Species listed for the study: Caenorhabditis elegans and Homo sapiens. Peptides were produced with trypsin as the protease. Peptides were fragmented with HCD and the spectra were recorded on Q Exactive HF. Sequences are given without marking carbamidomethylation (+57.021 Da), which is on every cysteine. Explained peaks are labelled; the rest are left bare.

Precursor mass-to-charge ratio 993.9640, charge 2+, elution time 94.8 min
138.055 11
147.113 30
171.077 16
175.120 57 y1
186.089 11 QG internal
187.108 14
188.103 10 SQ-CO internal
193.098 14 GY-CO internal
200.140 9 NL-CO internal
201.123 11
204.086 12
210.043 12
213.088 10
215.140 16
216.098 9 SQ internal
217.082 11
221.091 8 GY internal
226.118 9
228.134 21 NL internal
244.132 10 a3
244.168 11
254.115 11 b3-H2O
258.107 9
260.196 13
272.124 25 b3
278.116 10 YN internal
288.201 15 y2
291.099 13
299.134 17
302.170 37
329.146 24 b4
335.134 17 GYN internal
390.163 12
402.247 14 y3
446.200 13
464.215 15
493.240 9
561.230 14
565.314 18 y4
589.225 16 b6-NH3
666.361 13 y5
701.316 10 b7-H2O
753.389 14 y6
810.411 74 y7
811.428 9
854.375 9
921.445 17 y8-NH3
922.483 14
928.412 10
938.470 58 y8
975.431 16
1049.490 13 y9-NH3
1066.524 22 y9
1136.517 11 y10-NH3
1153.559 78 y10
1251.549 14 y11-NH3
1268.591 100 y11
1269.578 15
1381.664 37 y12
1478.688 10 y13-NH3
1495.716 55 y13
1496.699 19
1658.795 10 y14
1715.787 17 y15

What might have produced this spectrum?
DGVGYNLDSQQGSTYNLR
Posterior probability: 99%
Other possibilities: -

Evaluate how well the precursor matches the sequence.
Against the calculated m/z of 993.9612, the error is +2.8 ppm.

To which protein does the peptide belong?
P-type domain-containing protein (aagr-2, Q21750, Caenorhabditis elegans), residues 58 to 75.

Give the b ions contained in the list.
b3 and b4.